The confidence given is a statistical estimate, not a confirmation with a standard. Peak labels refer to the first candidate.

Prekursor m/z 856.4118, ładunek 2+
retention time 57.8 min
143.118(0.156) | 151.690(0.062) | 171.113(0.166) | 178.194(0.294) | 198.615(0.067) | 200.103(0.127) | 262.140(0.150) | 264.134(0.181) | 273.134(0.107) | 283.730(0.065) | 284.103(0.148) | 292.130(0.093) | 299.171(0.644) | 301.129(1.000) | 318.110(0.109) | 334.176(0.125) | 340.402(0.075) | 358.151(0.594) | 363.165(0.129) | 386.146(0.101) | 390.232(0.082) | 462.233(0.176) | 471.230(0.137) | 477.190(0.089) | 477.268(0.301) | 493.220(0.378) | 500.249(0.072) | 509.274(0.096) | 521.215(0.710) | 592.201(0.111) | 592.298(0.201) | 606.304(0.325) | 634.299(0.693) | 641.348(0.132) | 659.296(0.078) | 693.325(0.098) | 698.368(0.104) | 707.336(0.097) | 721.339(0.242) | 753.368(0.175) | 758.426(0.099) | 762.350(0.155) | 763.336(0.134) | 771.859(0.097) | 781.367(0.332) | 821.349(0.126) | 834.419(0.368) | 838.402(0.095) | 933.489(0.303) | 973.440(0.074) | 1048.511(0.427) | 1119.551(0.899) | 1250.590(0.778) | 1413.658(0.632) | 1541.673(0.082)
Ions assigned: 262.140 y2 +DK | 390.232 y3 +K | 477.268 y4 +S | 592.298 y5 +D | 721.339 y6 +E | 834.419 y7 +L | 933.489 y8 +V | 1048.511 y9 +D | 1119.551 y10 +A | 1250.590 y11 +M | 1413.658 y12 +Y | 707.336 y12²⁺ | 171.113 b2 +VA | 299.171 b3 +Q | 462.233 b4 +Y | 762.350 y13-H2O²⁺ | 143.118 a2 | 200.103 int(AQ) | 264.134 int(QY-CO) | 292.130 int(QY) | 318.110 int(MAD) | 363.165 int(AQY)
Proposed peptide: VAQYMADVLEDSKDK
Match confidence: 99%
Alternatives: nothing close
Mods: none
Calculated monoisotopic mass: 1710.8135 Da
Error: -2.6 ppm
Intensity explained: 48%
Bond coverage: 12 of 14
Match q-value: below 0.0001
Organism: Homo sapiens

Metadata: The sample originates from Homo sapiens. Recorded for this sample: material: retinal pigment epithelium, organelle-enriched fraction; clinical group: early AMD (Minnesota Grading System stage 2). Proteins were subjected to digestion with trypsin. Acquisition was done on Orbitrap Fusion Lumos.